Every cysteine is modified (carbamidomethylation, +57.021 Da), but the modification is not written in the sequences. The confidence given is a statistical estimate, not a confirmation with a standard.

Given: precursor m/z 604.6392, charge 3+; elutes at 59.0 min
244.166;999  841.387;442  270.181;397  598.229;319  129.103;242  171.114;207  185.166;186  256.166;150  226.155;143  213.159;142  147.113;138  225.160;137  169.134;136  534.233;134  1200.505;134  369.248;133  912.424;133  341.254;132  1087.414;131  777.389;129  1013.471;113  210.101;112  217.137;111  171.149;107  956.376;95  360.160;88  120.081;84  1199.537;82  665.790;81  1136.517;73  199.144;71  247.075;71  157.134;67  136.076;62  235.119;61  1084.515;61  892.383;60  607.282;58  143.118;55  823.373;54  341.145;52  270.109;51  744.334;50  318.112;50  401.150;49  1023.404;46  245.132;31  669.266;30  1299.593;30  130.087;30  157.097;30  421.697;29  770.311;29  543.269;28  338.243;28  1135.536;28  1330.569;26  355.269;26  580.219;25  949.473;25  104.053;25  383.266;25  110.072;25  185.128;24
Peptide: LGVVLMDATAPHTM[Oxidation]DPK
Reliability: near certain
Close rivals: none close
PTMs: oxidation on M14
Formula: C78H130N20O25S2
Theoretical neutral mass: 1810.8957 Da
Precursor mass error: +0.0 ppm
Bond coverage: 13 of 16
Protein match: ATP/GTP-binding protein (CD630_32980, Q180E2)
Location: 82-98
Taxon: Clostridioides difficile
Observed mass: 1810.896 Da
Residues the ladder does not order: L1-G2, T13-D15
Annotated peaks: y2 244.166, y7 841.387, b3 270.181, int PHTM[Oxidation]D 598.229, y1-H2O 129.103, b2 171.114, int VL-CO 185.166, int GVV 256.166, y2-H2O 226.155, int VL 213.159, y1 147.113, b4 369.248, y8 912.424, a4 341.254, y7-CH4SO 777.389, y9 1013.471, int LM-CO 217.137, int VV-CO 171.149, int LMD 360.160, y11 1199.537, y12++ 665.790, int VV 199.144, int MD 247.075, int PH 235.119, y10 1084.515, y5 607.282, a2 143.118, y7-H2O 823.373, y6 744.334, int MDA 318.112, int LM 245.132, y1-NH3 130.087, int GV 157.097, y11-CH4SO 1135.536, y12 1330.569, y9-CH4SO 949.473, imm M 104.053, imm H 110.072

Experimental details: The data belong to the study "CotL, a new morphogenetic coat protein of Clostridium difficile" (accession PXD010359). The material is from Clostridioides difficile 630. Conditions of this sample: strain: 630; material: spores; extract: total spore proteins, urea 8 M. Digested with trypsin. MS instrument: Q Exactive HF | fragmentation: HCD.